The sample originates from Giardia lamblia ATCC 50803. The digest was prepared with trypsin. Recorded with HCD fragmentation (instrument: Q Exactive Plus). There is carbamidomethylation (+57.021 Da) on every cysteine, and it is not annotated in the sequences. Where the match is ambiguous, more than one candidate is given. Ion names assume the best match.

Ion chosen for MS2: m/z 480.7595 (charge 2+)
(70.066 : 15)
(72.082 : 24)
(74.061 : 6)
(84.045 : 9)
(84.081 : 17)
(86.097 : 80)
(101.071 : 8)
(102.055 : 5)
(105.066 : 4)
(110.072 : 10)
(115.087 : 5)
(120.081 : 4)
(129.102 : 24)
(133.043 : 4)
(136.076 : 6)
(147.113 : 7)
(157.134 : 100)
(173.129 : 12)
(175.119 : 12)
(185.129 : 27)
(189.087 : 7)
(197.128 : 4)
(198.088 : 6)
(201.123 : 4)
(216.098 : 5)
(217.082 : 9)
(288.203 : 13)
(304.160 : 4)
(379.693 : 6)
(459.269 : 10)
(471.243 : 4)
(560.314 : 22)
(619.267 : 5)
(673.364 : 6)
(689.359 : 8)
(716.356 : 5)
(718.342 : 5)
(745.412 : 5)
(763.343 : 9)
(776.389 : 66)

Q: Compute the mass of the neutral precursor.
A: Multiplying (m/z − 1.00728) by 2 gives a neutral mass of 959.504 Da.

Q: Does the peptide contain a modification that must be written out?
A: No, there is none to report.

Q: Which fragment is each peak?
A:
a2: 157.134
immonium L/I: 86.097
y7: 776.389
b2: 185.129
y5: 560.314
y2: 288.203
internal IS-CO: 173.129
y1: 175.119
y4: 459.269
immonium E-H2O: 84.045
internal SE: 217.082
y6: 689.359
internal SE-CO: 189.087
y7-H2O²⁺: 379.693
immonium T: 74.061
immonium E: 102.055
internal IS: 201.123

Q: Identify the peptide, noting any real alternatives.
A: AISETGNLR (0.99)

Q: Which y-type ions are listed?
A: y1, y2, y4, y5, y6 and y7.

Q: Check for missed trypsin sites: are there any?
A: None.

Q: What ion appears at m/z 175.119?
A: The ion at m/z 175.119 is y1, corresponding to the last residue (R), charge 1+.